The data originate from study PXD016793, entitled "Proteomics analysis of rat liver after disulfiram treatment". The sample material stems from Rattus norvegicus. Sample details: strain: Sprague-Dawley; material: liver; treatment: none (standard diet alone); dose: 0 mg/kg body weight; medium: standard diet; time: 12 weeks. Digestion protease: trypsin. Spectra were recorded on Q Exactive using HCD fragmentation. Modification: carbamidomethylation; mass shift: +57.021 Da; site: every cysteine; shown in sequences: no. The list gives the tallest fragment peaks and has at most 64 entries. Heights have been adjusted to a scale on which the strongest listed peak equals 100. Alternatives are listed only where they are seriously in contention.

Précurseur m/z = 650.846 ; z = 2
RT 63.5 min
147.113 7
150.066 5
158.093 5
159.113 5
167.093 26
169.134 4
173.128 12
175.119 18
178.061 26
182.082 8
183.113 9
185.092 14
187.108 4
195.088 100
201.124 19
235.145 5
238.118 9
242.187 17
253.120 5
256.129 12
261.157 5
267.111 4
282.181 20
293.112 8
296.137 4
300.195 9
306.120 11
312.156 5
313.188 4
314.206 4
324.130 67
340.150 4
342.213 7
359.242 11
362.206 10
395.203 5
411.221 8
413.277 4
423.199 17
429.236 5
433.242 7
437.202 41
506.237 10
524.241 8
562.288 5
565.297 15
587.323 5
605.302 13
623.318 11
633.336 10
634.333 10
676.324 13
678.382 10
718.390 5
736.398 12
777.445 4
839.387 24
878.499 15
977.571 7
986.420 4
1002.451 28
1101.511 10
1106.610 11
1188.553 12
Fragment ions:
| m/z | ion |
|---|---|
| 182.08 | y(1) |
| 253.12 | y(2) |
| 340.15 | y(3) |
| 437.20 | y(4) |
| 565.30 | y(5) |
| 678.38 | y(6) |
| 777.45 | y(7) |
| 878.50 | y(8) |
| 977.57 | y(9) |
| 1106.61 | y(10) |
| 195.09 | b(2) |
| 324.13 | b(3) |
| 423.20 | b(4) |
| 524.24 | b(5) |
| 623.32 | b(6) |
| 312.16 | b(6)^2 |
| 736.40 | b(7) |
| 306.12 | b(3)-18 |
| 506.24 | b(5)-18 |
| 605.30 | b(6)-18 |
| 718.39 | b(7)-18 |
| 167.09 | a(2) |
| 296.14 | a(3) |
| 395.20 | a(4) |
| 173.13 | VT-28 internal |
| 183.11 | VT-18 internal |
| 185.09 | PS internal |
| 201.12 | VT internal |
| 238.12 | PSA-18 internal |
| 242.19 | LK internal |
| 256.13 | PSA internal |
| 282.18 | VTV-18 internal |
| 300.20 | VTV internal |
| 313.19 | KPS internal |
| 314.21 | TVL internal |
| 413.28 | VTVL internal |
| 429.24 | EVTV internal |
Proposed peptides:
1) GHEVTVLKPSAY, high, 99%
Elemental formula: C59H93N15O18 | Calculated mass: 1299.6823 Da | Share of listed intensity explained: 68% | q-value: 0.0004